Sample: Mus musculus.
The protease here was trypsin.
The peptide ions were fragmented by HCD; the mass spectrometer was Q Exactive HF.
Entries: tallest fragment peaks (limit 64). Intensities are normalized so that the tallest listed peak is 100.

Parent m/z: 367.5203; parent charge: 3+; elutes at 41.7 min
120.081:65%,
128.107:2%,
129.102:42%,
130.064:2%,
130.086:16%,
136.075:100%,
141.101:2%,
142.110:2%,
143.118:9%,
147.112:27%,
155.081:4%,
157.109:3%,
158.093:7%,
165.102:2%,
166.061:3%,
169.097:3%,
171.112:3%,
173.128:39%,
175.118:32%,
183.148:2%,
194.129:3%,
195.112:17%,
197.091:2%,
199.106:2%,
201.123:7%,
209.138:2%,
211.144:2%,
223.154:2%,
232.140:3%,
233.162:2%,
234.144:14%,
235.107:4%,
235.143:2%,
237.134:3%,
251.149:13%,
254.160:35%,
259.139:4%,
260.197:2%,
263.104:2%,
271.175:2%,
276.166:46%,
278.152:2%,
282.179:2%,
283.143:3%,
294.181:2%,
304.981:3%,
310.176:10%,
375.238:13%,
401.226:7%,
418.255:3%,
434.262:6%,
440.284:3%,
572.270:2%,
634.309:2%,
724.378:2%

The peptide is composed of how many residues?
The peptide is 8 residues long.

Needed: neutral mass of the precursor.
The m/z less the proton mass (1.00728), all multiplied by 3, is 1099.539 Da.

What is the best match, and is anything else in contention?
  RPFQDFYK (95%)

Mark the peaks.
120.081: immonium F
129.102: y1-H2O
130.086: y1-NH3
136.075: immonium Y
147.112: y1
235.107: int(DF-CO)
237.134: b2-NH3
254.160: b2
263.104: int(DF)
310.176: y2
401.226: b3
572.270: y4

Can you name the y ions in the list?
y1, y2 and y4.

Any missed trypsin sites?
There are none.